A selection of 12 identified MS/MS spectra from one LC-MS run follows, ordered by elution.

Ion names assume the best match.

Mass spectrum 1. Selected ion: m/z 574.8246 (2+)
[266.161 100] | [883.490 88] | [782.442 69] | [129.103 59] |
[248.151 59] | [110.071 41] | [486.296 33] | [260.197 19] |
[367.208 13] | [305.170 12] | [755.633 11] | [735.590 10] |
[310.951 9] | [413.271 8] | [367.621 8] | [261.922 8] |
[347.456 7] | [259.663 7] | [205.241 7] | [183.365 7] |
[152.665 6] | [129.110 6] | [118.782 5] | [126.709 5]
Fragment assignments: y2 +LK (260.20); y4 +PQ[Deamidated] (486.30); y7 +PAQ (782.44); y8 +T (883.49); b2 +HK (266.16); b3 +T (367.21); y1-H2O (129.10); b2-H2O (248.15); imm(H) (110.07)
First choice: HKTPAQPQ[Deamidated]LK (0.90)
Protein: Angiopoietin-related protein 7 (ANGPTL7, O43827)

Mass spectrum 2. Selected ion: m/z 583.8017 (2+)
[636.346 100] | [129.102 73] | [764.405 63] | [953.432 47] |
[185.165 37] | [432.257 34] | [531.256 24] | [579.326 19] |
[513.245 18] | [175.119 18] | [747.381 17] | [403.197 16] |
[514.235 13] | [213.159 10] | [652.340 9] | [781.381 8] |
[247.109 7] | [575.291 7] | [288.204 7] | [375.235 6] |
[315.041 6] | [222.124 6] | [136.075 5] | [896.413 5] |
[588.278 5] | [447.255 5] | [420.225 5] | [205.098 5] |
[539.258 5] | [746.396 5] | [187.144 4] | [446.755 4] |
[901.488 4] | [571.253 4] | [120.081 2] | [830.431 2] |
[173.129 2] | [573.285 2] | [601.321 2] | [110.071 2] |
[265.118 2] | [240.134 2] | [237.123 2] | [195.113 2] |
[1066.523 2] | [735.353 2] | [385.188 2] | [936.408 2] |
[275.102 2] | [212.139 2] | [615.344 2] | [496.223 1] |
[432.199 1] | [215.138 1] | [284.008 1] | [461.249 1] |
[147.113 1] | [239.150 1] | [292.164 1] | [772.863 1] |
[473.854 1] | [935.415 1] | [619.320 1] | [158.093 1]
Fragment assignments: y1 +R (175.12); y2 +I (288.20); y3 +S (375.24); y4 +G (432.26); y5 +F (579.33); y6 +G (636.35); y7 +Q (764.41); y8 2+ +K (446.76); b2 +[Gln->pyro-Glu]-QY (275.10); b3 +K (403.20); b4 +Q (531.26); b5 +G (588.28); b6 +F (735.35); y1-NH3 (158.09); y6-NH3 (619.32); y7-H2O (746.40); y7-NH3 (747.38); b3-H2O (385.19); b4-H2O (513.25); b4-NH3 (514.24); b5-NH3 (571.25); a2 (247.11); parent-NH3 2+ (575.29); internal GF (205.10); internal YK (292.16); internal YKQ (420.23); internal KQGF (461.25); imm(F) (120.08); imm(Y) (136.08)
First choice: [Gln->pyro-Glu]-QYKQGFGSIR (0.99)
Protein: Angiopoietin-related protein 7 (ANGPTL7, O43827)

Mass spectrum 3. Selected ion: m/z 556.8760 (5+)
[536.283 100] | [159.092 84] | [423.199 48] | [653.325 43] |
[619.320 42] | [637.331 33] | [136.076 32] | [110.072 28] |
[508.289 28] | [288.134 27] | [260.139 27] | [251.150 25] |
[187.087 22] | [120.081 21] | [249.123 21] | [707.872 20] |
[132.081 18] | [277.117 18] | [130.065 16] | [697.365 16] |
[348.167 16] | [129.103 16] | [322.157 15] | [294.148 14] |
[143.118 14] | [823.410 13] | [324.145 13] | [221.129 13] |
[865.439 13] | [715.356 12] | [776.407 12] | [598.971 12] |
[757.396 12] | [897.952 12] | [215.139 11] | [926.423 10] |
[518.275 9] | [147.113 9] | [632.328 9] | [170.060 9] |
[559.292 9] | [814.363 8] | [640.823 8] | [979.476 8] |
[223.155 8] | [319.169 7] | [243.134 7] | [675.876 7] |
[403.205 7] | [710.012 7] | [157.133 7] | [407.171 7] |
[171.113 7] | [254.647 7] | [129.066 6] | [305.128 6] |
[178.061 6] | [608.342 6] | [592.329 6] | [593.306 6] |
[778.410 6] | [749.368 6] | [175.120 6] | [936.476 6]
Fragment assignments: y1 +K (147.11); y2 +M[Oxidation] (294.15); y12 2+ (707.87); y13 2+ +H (776.41); y15 2+ +GW (897.95); y15 3+ (598.97); y16 2+ +Y (979.48); y16 3+ (653.33); y17 3+ +W (715.36); b2 +HL (251.15); b4 +DG (423.20); b5 +I (536.28); b6 +T (637.33); b6 2+ (319.17); b7 +W (823.41); y1-H2O (129.10); y12-CH4SO 2+ (675.88); b3-H2O (348.17); b5-H2O (518.28); b6-H2O (619.32); b7-H2O 2+ (403.21); a2 (223.16); a5 (508.29); internal GI-CO (143.12); internal GI (171.11); internal IT (215.14); internal TW-CO (260.14); internal TW (288.13); internal WH (324.15); internal WYG (407.17); imm(H) (110.07); imm(Y) (136.08); imm(W) (159.09)
First choice: HLDGITWYGWHGSTYSLKRVEM[Oxidation]K (0.90)
Protein: Angiopoietin-related protein 7 (ANGPTL7, O43827)

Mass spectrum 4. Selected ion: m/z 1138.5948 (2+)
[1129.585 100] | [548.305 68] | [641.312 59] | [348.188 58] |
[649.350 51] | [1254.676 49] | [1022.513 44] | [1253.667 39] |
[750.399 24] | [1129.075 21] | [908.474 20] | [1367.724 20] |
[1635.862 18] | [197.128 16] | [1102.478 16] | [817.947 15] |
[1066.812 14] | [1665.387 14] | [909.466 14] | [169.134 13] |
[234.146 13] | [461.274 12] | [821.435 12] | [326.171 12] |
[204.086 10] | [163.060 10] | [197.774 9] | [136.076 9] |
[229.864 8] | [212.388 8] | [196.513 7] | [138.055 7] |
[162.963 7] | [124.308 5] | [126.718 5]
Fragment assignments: y2 +SK (234.15); y3 +N (348.19); y4 +L (461.27); y5 +S (548.31); y6 +T (649.35); y7 +T (750.40); y8 +A (821.44); y9 +S (908.47); y10 +N (1022.51); y15 2+ (817.95); b2 +PV (197.13); b3 +E (326.17); b6 +LSD (641.31); b11 (1253.67); b12 +N (1367.72); a2 (169.13); parent-H2O 2+ (1129.08); parent-NH3 2+ (1129.59); b11 M+1 (1254.68)
First choice: PVELSDRETLLNSATTSLNSK at M+1 (0.90)
Protein: T-complex protein 1 subunit delta (CCT4, P50991)

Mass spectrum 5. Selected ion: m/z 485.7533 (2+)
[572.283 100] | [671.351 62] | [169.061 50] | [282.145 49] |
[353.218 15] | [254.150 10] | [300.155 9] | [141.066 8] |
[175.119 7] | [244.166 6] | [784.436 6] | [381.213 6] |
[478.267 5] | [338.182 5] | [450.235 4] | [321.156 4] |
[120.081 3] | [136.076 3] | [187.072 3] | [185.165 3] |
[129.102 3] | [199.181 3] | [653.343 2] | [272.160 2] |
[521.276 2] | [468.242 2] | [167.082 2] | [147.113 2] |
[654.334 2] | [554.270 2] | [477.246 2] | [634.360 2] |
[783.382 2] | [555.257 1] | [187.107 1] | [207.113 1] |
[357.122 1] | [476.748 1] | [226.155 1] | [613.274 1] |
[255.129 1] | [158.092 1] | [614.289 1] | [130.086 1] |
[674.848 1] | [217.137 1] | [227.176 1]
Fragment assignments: y1 +R (175.12); y2 +Y (338.18); y4 +SF (572.28); y5 +V (671.35); y6 +L (784.44); b2 +[Acetyl]-SG (187.07); b3 +L (300.16); y1-NH3 (158.09); y2-NH3 (321.16); y4-H2O (554.27); y4-NH3 (555.26); y5-H2O (653.34); b2-H2O (169.06); b3-H2O (282.15); b4-H2O (381.21); b5-H2O (468.24); a3 (272.16); parent-H2O 2+ (476.75); internal VS (187.11); imm(F) (120.08); imm(Y) (136.08); parent-H2O 2+ M+1 (477.25)
First choice: [Acetyl]-SGLVSFYR (0.99)
Protein: Angiopoietin-related protein 7 (ANGPTL7, O43827)

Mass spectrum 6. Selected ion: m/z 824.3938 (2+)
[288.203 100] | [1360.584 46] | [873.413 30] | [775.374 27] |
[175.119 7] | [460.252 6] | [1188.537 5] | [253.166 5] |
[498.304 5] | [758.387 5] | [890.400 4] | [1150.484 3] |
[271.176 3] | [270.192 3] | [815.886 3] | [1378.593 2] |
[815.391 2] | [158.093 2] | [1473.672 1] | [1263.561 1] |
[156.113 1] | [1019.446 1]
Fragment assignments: y1 +R (175.12); y2 +L (288.20); y4 +GN[Deamidated] (460.25); y6 +WE (775.37); y7 +D (890.40); y8 +E (1019.45); y9 +M (1150.48); y11 +VE (1378.59); b2 +LR (270.19); b4 +VE (498.30); b6 +ME (758.39); b7 +D (873.41); b9 +WE (1188.54); b11 +GN[Deamidated] (1360.58); b12 +L (1473.67); y1-NH3 (158.09); y2-NH3 (271.18); b2-NH3 (253.17); parent-H2O 2+ (815.39); parent-NH3 2+ (815.89)
First choice: LRVEMEDWEGN[Deamidated]LR (0.99)
Protein: Angiopoietin-related protein 7 (ANGPTL7, O43827)

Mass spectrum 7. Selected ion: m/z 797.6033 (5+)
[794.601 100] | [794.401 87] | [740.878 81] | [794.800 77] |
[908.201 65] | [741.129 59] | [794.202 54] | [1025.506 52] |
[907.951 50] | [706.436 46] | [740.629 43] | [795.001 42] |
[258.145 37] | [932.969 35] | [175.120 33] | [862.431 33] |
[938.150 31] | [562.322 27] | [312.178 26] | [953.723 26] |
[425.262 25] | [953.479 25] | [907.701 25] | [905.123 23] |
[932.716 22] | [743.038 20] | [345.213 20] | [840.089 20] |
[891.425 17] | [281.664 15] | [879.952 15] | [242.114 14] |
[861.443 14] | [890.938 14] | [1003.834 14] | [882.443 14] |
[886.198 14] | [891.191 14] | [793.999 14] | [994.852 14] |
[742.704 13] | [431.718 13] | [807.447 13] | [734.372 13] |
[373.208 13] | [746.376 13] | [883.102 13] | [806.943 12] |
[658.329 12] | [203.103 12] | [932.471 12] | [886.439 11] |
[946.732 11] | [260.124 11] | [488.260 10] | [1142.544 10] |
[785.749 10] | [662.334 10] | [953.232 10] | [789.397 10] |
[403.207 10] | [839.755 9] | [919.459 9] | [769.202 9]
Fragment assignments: y1 +R (175.12); y2 +H (312.18); y3 +I (425.26); y4 +H (562.32); y4 2+ (281.66); y6 2+ +NE (403.21); y7 +G (862.43); y7 2+ (431.72); y8 2+ +L (488.26); y19 3+ (742.70); y21 3+ +YK (839.76); y22 3+ +Q (882.44); b3 +SGL (258.15); b9 (1025.51); b12 2+ +WKQ (734.37); b14 2+ +YK (879.95); b25 3+ (1003.83); parent-H2O 5+ (794.00); parent-NH3 5+ (794.20); y19 3+ M+1 (743.04); parent-NH3 5+ M+1 (794.40); parent-NH3 5+ M+2 (794.60); parent-NH3 5+ M+3 (794.80); y21 3+ M+1 (840.09)
First choice: SGLVSFYRDWKQYKQGFGSIRGDFWLGNEHIHR (0.90)
Protein: Angiopoietin-related protein 7 (ANGPTL7, O43827)

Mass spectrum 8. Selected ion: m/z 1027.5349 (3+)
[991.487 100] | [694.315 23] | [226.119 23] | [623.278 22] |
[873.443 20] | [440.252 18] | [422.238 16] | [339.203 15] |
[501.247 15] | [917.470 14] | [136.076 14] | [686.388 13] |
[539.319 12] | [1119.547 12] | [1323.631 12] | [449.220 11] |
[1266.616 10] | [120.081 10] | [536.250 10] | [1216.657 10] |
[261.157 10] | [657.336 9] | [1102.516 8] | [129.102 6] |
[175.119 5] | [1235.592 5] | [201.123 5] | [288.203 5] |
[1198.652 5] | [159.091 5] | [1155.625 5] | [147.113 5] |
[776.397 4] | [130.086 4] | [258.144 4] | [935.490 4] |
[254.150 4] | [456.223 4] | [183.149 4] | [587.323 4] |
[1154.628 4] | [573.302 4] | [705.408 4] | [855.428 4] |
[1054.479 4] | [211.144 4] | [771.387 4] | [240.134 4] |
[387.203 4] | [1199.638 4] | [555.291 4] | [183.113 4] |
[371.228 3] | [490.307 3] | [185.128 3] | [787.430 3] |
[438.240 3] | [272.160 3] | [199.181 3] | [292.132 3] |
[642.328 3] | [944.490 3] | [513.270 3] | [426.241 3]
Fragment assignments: y1 +K (147.11); y2 +N (261.16); y4 +GM (449.22); y5 +S (536.25); y6 +S (623.28); y7 +A (694.32); y10 +PSL (991.49); y11 +Q (1119.55); y12 +F (1266.62); y13 +G (1323.63); b2 +IS (201.12); b3 +A (272.16); b4 +V (371.23); b10 (935.49); b13 +PLA (1216.66); y1-H2O (129.10); y1-NH3 (130.09); y11-NH3 (1102.52); b2-H2O (183.11); b3-H2O (254.15); b6-H2O (587.32); b7-H2O (686.39); b10-H2O (917.47); b13-H2O (1198.65); internal PL-CO (183.15); internal LA (185.13); internal PL (211.14); internal PQ (226.12); internal SAV-H2O (240.13); internal SAV (258.14); internal PQL (339.20); internal PQLT (440.25); imm(F) (120.08)
First choice: ISAVFSVSGSPLAPQLTTGFQPSLASSGMNK at M+1 (0.90)
Protein: Zinc finger MYM-type protein 4 (ZMYM4, Q5VZL5)

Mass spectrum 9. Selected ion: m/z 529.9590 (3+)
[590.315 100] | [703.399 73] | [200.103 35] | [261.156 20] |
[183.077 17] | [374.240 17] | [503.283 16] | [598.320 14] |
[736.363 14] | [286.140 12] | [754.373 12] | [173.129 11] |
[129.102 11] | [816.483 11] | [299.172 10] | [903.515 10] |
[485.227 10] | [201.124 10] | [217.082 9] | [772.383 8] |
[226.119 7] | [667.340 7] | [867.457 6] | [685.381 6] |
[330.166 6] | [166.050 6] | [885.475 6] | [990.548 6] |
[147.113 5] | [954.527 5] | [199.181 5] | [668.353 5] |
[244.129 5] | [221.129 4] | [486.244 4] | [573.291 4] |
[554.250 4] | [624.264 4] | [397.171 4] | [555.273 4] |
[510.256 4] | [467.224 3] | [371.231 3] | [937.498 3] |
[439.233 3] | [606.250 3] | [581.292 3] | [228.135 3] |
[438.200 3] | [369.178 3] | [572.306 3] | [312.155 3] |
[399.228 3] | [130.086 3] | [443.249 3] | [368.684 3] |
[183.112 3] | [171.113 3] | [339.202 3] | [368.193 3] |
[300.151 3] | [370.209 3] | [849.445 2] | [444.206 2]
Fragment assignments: y1 +K (147.11); y2 +N (261.16); y3 +L (374.24); y4 +E (503.28); y5 +S (590.32); y6 +L (703.40); y7 +L (816.48); y8 +S (903.52); y9 +S (990.55); b2 +AQ (200.10); b3 +V (299.17); b4 +A (370.21); b6 +N[Deamidated]L (598.32); b8 +SS (772.38); b9 +L (885.48); y1-H2O (129.10); y1-NH3 (130.09); y2-NH3 (244.13); y5-H2O (572.31); y5-NH3 (573.29); b2-NH3 (183.08); b5-H2O (467.22); b6-NH3 (581.29); b7-H2O (667.34); b8-H2O (754.37); b9-H2O (867.46); internal VA (171.11); internal LS-CO (173.13); internal LS-H2O (183.11); internal LS (201.12); internal SE (217.08); internal QV (228.14); internal VAN[Deamidated] (286.14); internal LSE-H2O (312.16); internal LSE (330.17); internal LLSE (443.25); internal SELN (444.21)
First choice: AQVAN[Deamidated]LSSLLSELNK (0.99)
Protein: Angiopoietin-related protein 7 (ANGPTL7, O43827)

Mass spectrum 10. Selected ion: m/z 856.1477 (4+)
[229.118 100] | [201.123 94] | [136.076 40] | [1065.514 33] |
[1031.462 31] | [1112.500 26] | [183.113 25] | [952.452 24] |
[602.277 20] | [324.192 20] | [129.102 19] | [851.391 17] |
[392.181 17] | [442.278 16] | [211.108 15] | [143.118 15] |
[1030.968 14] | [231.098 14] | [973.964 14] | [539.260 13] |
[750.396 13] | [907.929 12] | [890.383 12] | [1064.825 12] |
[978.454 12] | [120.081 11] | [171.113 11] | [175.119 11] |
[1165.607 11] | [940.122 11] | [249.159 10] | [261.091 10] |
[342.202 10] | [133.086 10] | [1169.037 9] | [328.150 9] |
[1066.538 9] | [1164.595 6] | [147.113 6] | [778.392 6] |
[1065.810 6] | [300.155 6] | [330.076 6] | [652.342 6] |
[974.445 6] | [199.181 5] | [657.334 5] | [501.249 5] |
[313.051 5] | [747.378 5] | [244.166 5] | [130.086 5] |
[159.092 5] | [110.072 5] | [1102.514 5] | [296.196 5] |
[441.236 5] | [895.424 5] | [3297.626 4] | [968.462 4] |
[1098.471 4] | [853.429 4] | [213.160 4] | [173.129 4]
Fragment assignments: y1 +R (175.12); y4 +NSY (539.26); y5 +L (652.34); y7 +NE (895.42); y8 +G (952.45); y9 +L (1065.51); y10 +V (1164.60); y26 3+ (1064.83); b2 +VE (229.12); b2-H2O (211.11); a2 (201.12); parent-H2O 4+ (851.39); internal LG-CO (143.12); internal LG (171.11); internal VL (213.16); internal EM (261.09); imm(H) (110.07); imm(F) (120.08); imm(Y) (136.08); imm(W) (159.09); y10 M+1 (1165.61)
First choice: VEMEDWEGNLRYAEYSHFVLGNELNSYR at M+1 (0.90)
Protein: Angiopoietin-related protein 7 (ANGPTL7, O43827)

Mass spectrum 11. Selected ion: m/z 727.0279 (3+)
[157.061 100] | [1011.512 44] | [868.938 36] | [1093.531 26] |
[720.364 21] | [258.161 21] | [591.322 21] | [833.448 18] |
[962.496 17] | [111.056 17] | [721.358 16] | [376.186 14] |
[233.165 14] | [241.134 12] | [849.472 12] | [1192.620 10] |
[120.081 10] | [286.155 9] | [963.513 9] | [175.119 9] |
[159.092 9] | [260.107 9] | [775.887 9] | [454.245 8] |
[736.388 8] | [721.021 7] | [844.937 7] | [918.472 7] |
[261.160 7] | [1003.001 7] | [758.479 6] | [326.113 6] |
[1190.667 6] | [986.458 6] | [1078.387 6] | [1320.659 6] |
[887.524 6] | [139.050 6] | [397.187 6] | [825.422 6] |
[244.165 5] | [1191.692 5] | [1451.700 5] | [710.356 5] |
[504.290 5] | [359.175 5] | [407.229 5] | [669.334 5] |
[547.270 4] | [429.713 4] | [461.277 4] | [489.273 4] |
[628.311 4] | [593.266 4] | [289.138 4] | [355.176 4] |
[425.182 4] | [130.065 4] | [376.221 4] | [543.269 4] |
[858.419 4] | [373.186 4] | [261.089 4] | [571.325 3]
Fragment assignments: y1 +R (175.12); y4 +NSK (504.29); y5 +S (591.32); y6 +E (720.36); y7 +L (833.45); y8 +E (962.50); y9 +M (1093.53); y9 2+ (547.27); y11 +QV (1320.66); y12 +M (1451.70); y13 2+ +V (775.89); y14 2+ +V (825.42); y15 2+ +S (868.94); y16 2+ +V (918.47); y17 2+ +W (1011.51); y17-NH3 2+ (1003.00); b2-H2O (326.11); b3-H2O (425.18); b6-H2O (710.36); parent-H2O 3+ (721.02); internal WV-CO (258.16); internal MQ (260.11); internal ME (261.09); internal WV (286.16); internal WVS-H2O (355.18); internal VMQ (359.18); internal WVS (373.19); imm(W) (159.09); parent-H2O 3+ M+1 (721.36)
First choice: [Acetyl]-DWVSVVMQVMELESNSKR (0.90)
Protein: Angiopoietin-related protein 7 (ANGPTL7, O43827)

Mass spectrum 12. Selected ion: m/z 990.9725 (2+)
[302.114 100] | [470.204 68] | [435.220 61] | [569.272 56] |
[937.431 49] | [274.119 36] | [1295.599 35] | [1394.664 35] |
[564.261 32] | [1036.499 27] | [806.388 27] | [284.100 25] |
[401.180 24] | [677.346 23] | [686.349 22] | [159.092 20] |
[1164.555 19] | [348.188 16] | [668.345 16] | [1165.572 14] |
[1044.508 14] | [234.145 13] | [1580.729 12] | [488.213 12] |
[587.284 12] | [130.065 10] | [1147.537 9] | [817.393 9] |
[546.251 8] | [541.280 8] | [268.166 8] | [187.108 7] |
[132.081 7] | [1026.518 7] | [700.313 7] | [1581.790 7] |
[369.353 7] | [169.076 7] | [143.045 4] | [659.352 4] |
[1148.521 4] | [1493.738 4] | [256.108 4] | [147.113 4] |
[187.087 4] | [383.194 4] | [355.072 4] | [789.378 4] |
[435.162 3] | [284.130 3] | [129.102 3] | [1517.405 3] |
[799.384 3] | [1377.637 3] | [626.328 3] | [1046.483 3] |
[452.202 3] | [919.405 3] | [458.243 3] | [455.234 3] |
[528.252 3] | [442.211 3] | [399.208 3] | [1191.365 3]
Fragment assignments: y1 +K (147.11); y2 +S (234.15); y3 +N (348.19); y4 +S (435.22); y5 +E (564.26); y6 +L (677.35); y7 +E (806.39); y8 +M (937.43); y9 +V (1036.50); y10 +Q (1164.56); y11 +M (1295.60); y12 +V (1394.66); y13 +V (1493.74); b2 +DW (302.11); b3 +V (401.18); b4 +S (488.21); b5 +V (587.28); b6 +V (686.35); b7 +M (817.39); b9 +QV (1044.51); y1-H2O (129.10); y5-H2O (546.25); y10-NH3 (1147.54); y12-NH3 (1377.64); b2-H2O (284.10); b4-H2O (470.20); b5-H2O (569.27); b6-H2O (668.35); b7-H2O (799.38); b9-H2O (1026.52); a2 (274.12); internal VS (187.11); internal VVMQ (458.24); imm(W) (159.09)
First choice: DWVSVVMQVMELESNSK (0.99)
Protein: Angiopoietin-related protein 7 (ANGPTL7, O43827)

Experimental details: Sample: Homo sapiens. Cleavage enzyme: trypsin. The experiment used HCD for fragmentation.